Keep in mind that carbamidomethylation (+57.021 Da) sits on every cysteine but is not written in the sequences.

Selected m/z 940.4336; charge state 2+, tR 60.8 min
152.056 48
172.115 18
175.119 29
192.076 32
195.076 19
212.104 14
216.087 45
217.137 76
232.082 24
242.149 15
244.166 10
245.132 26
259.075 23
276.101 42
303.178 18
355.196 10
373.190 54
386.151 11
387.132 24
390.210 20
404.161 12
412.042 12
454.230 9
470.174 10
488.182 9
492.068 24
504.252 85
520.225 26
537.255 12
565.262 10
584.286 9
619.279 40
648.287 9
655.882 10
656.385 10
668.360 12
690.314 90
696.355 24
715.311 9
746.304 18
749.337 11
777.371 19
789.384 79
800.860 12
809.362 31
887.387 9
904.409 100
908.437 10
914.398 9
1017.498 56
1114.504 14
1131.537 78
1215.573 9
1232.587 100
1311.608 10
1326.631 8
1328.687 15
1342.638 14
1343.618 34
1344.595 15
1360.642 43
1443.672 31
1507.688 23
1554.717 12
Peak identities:
y1 175.119
y3 303.178
y4 390.210
y5 504.252
y6 619.279
y7 690.314
y8 789.384
y9 904.409
y10 1017.498
y11 1131.537
y12 1232.587
y13 1360.642
y14 1507.688
b2 245.132
b3 373.190
b4 520.225
b5 648.287
b6 749.337
y9-NH3 887.387
y11-NH3 1114.504
y13-H2O 1342.638
y13-NH3 1343.618
y15-H2O^2 809.362
b5-CH4SO 584.286
a2 217.137
prec-CH4SO^2 908.437
internal IQ 242.149
internal QM(ox) 276.101
internal QM(ox)Q 404.161
Top candidate: MIQM(ox)QTNLDVADNSGAR, very high
Chemical formula: C74H126N24O29S2 | Mass error: -2.0 ppm | Cleavages seen: 14 of 16 | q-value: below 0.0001 | Order not fixed by the main ion series: M1-I2, G15-A16

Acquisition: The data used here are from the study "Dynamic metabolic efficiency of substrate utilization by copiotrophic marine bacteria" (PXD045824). Species listed for the study: Alteromonas macleodii and Ruegeria pomeroyi DSS-3. Experimental condition: strain: DSS-3; material: cells; medium: glucose + acetate. Proteins were proteolysed with trypsin. The instrument used was Orbitrap Fusion.